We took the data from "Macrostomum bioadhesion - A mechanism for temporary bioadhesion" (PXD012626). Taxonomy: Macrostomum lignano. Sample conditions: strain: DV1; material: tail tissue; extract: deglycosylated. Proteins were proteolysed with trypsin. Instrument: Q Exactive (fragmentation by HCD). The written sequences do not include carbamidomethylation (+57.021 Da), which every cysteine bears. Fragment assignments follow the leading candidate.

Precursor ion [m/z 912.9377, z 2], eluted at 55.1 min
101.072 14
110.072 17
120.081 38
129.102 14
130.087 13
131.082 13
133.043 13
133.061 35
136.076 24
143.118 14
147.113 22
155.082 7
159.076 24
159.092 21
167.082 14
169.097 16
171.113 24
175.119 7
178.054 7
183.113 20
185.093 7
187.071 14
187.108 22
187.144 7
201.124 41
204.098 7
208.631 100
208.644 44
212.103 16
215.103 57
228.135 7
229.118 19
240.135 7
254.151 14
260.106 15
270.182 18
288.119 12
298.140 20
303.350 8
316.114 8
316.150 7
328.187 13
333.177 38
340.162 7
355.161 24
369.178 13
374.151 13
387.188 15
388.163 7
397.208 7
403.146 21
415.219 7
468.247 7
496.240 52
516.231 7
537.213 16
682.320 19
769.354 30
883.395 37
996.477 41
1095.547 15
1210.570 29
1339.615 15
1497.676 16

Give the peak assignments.
129.102,y1-H2O
130.087,y1-NH3
136.076,immonium Y
147.113,y1
159.092,immonium W
187.108,a2
215.103,b2
288.119,int SAE
316.114,int AED
316.150,y3-NH3
328.187,b3
333.177,y3
387.188,int DISA
388.163,int NSW
397.208,b4-H2O
403.146,int SAED
415.219,b4
468.247,b5-H2O
496.240,y4
682.320,y5
769.354,y6
883.395,y7
996.477,y8
1095.547,y9
1210.570,y10
1339.615,y11
1497.676,y13

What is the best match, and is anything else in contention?
#1 VDISAEDVINSWYGEK: firm

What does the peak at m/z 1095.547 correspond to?
It is y9 at m/z 1095.547: the last 9 residues (VINSWYGEK), charge 1+.

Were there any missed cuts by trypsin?
None.

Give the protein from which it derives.
Golgi-associated plant pathogenesis-related protein 1 (BOX15_Mlig033836g1, A0A267EIY9), residues 106 to 121; number of other genes with the same peptide: 3.

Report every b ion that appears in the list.
b2, b3 and b4.